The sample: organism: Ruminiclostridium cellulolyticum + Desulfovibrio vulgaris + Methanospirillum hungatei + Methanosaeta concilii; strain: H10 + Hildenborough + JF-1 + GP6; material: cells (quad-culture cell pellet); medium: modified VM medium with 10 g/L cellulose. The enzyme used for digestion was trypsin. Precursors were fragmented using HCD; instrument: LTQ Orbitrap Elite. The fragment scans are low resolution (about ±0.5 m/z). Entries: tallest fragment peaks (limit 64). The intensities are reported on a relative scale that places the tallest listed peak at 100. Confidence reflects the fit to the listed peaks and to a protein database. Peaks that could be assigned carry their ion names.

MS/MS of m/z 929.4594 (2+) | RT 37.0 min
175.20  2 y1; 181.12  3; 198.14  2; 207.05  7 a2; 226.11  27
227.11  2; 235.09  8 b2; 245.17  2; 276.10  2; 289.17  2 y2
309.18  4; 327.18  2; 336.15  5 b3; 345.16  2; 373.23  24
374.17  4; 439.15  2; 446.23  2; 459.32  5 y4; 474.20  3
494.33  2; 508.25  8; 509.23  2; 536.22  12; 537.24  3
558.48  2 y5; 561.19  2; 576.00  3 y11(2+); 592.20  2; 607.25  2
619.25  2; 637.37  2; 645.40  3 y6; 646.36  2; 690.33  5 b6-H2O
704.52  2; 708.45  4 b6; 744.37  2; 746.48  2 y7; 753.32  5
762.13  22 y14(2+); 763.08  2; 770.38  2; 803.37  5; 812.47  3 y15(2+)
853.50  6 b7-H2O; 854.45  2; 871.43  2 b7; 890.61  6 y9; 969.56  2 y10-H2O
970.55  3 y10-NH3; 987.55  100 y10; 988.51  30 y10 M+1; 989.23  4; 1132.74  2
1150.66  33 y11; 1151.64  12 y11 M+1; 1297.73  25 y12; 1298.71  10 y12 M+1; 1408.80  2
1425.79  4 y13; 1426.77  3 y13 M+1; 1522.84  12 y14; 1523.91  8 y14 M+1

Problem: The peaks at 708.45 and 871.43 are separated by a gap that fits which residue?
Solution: Spacing 162.98 -> tyrosine (Y), residue mass 163.06.

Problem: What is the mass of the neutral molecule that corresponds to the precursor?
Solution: The expression (m/z − 1.00728) × 2 evaluates to 1856.904 Da.

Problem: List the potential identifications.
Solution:
1) AYTPQFYPGSTSVGINR | 0.99

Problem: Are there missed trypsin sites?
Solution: It has none.